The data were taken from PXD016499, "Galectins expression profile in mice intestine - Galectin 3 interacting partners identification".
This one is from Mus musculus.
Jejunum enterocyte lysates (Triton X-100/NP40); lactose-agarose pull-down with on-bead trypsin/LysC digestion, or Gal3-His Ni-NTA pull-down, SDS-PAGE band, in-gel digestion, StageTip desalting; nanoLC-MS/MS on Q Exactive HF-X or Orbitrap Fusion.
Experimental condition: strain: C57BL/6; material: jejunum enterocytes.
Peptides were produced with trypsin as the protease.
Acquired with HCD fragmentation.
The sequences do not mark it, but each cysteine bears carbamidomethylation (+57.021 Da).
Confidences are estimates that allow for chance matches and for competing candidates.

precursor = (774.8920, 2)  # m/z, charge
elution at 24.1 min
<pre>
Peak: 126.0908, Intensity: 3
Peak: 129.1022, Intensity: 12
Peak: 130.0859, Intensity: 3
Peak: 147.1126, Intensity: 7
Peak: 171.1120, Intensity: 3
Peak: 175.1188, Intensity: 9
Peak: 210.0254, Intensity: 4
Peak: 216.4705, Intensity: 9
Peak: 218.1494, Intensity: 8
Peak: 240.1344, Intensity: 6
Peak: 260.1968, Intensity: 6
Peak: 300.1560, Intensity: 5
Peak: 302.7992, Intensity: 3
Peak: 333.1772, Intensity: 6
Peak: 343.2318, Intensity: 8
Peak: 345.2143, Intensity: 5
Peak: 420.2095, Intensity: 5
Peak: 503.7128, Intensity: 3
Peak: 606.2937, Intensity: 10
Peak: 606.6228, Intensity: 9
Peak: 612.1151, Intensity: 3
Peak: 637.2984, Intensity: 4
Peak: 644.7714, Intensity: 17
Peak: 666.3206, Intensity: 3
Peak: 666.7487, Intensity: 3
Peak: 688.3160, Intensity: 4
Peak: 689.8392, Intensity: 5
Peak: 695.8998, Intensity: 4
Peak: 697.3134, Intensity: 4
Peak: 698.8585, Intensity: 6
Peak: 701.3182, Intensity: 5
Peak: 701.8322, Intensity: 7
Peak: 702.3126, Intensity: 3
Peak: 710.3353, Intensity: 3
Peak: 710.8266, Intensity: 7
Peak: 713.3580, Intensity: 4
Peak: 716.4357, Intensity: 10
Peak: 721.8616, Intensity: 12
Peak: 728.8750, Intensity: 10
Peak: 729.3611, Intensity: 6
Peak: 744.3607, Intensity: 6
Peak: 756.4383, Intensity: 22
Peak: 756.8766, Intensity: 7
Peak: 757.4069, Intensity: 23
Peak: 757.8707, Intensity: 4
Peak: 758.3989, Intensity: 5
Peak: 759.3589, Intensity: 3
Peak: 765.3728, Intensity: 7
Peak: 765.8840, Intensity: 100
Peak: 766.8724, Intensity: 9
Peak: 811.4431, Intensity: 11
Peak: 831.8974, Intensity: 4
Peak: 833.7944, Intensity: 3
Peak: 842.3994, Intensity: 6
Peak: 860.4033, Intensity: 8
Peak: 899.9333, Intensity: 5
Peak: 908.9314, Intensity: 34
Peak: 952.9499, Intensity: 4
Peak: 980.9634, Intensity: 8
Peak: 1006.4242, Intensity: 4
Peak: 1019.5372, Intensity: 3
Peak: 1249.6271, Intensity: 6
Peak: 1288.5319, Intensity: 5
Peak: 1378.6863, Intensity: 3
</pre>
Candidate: [Acetyl]-KETEGDVTSVKDAK [30%]; K[Acetyl]ETEGDVTSVKDAK [10%]
The peaks do not settle the modification site.
Measured neutral mass: 1547.769 Da
Assignments for the first candidate:
<pre>
Peak: 126.0908, Intensity: 3 <n/a>
Peak: 129.1022, Intensity: 12 <y1-18>
Peak: 130.0859, Intensity: 3 <y1-17>
Peak: 147.1126, Intensity: 7 <y1>
Peak: 171.1120, Intensity: 3 <b1>
Peak: 175.1188, Intensity: 9 <n/a>
Peak: 210.0254, Intensity: 4 <n/a>
Peak: 216.4705, Intensity: 9 <n/a>
Peak: 218.1494, Intensity: 8 <y2>
Peak: 240.1344, Intensity: 6 <n/a>
Peak: 260.1968, Intensity: 6 <n/a>
Peak: 300.1560, Intensity: 5 <b2>
Peak: 302.7992, Intensity: 3 <n/a>
Peak: 333.1772, Intensity: 6 <y3>
Peak: 343.2318, Intensity: 8 <n/a>
Peak: 345.2143, Intensity: 5 <n/a>
Peak: 420.2095, Intensity: 5 <n/a>
Peak: 503.7128, Intensity: 3 <n/a>
Peak: 606.2937, Intensity: 10 <n/a>
Peak: 606.6228, Intensity: 9 <n/a>
Peak: 612.1151, Intensity: 3 <n/a>
Peak: 637.2984, Intensity: 4 <n/a>
Peak: 644.7714, Intensity: 17 <n/a>
Peak: 666.3206, Intensity: 3 <b12(2+)>
Peak: 666.7487, Intensity: 3 <n/a>
Peak: 688.3160, Intensity: 4 <n/a>
Peak: 689.8392, Intensity: 5 <y13(2+)>
Peak: 695.8998, Intensity: 4 <n/a>
Peak: 697.3134, Intensity: 4 <n/a>
Peak: 698.8585, Intensity: 6 <n/a>
Peak: 701.3182, Intensity: 5 <n/a>
Peak: 701.8322, Intensity: 7 <b13(2+)>
Peak: 702.3126, Intensity: 3 <n/a>
Peak: 710.3353, Intensity: 3 <n/a>
Peak: 710.8266, Intensity: 7 <n/a>
Peak: 713.3580, Intensity: 4 <n/a>
Peak: 716.4357, Intensity: 10 <n/a>
Peak: 721.8616, Intensity: 12 <n/a>
Peak: 728.8750, Intensity: 10 <n/a>
Peak: 729.3611, Intensity: 6 <n/a>
Peak: 744.3607, Intensity: 6 <n/a>
Peak: 756.4383, Intensity: 22 <n/a>
Peak: 756.8766, Intensity: 7 <n/a>
Peak: 757.4069, Intensity: 23 <n/a>
Peak: 757.8707, Intensity: 4 <n/a>
Peak: 758.3989, Intensity: 5 <n/a>
Peak: 759.3589, Intensity: 3 <n/a>
Peak: 765.3728, Intensity: 7 <n/a>
Peak: 765.8840, Intensity: 100 <precursor-18(2+)>
Peak: 766.8724, Intensity: 9 <n/a>
Peak: 811.4431, Intensity: 11 <n/a>
Peak: 831.8974, Intensity: 4 <n/a>
Peak: 833.7944, Intensity: 3 <n/a>
Peak: 842.3994, Intensity: 6 <n/a>
Peak: 860.4033, Intensity: 8 <n/a>
Peak: 899.9333, Intensity: 5 <n/a>
Peak: 908.9314, Intensity: 34 <n/a>
Peak: 952.9499, Intensity: 4 <n/a>
Peak: 980.9634, Intensity: 8 <n/a>
Peak: 1006.4242, Intensity: 4 <n/a>
Peak: 1019.5372, Intensity: 3 <y10>
Peak: 1249.6271, Intensity: 6 <y12>
Peak: 1288.5319, Intensity: 5 <n/a>
Peak: 1378.6863, Intensity: 3 <n/a>
</pre>